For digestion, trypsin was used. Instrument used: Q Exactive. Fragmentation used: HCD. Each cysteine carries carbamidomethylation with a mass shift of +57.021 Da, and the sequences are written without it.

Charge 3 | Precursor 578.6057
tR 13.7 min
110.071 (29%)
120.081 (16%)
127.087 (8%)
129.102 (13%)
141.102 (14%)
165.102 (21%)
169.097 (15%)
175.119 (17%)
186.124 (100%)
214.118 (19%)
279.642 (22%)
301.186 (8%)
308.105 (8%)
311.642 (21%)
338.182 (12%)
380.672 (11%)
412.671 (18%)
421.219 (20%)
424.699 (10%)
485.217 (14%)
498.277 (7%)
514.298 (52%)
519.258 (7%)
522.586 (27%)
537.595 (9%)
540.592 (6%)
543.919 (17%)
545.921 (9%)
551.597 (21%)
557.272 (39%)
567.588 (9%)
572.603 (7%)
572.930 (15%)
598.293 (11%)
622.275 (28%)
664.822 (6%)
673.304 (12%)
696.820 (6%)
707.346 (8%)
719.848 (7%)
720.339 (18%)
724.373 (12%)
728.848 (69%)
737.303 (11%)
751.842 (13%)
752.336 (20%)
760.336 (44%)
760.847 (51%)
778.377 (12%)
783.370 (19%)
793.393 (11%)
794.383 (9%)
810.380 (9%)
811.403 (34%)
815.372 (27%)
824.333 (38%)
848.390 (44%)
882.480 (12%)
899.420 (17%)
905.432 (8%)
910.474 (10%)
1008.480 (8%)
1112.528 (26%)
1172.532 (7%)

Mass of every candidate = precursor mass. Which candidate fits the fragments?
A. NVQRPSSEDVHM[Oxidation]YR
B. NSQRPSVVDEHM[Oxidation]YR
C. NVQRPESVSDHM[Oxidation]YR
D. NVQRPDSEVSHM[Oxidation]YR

Result: C, NVQRPESVSDHM[Oxidation]YR. Matched b and y fragment ions: 11 for A, 7 for B, 17 for C and 11 for D.

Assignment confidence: 99%
Peak assignments: [(175.119, "y1"), (338.182, "y2"), (485.217, "y3"), (622.275, "y4"), (311.642, "y4(2+)"), (737.303, "y5"), (824.333, "y6"), (412.671, "y6(2+)"), (696.820, "y11(2+)"), (760.847, "y12(2+)"), (810.380, "y13(2+)"), (540.592, "y13(3+)"), (214.118, "b2"), (498.277, "b4"), (724.373, "b6"), (811.403, "b7"), (910.474, "b8"), (1112.528, "b10"), (421.219, "y3-CH4SO"), (279.642, "y4-CH4SO(2+)"), (673.304, "y5-CH4SO"), (760.336, "y6-CH4SO"), (380.672, "y6-CH4SO(2+)"), (1172.532, "y10-CH4SO"), (664.822, "y11-CH4SO(2+)"), (728.848, "y12-CH4SO(2+)"), (751.842, "y12-H2O(2+)"), (752.336, "y12-NH3(2+)"), (707.346, "b6-NH3"), (793.393, "b7-H2O"), (794.383, "b7-NH3"), (186.124, "a2"), (882.480, "a8"), (557.272, "prec-CH4SO(3+)"), (572.603, "prec-H2O(3+)"), (572.930, "prec-NH3(3+)"), (110.071, "immonium H")]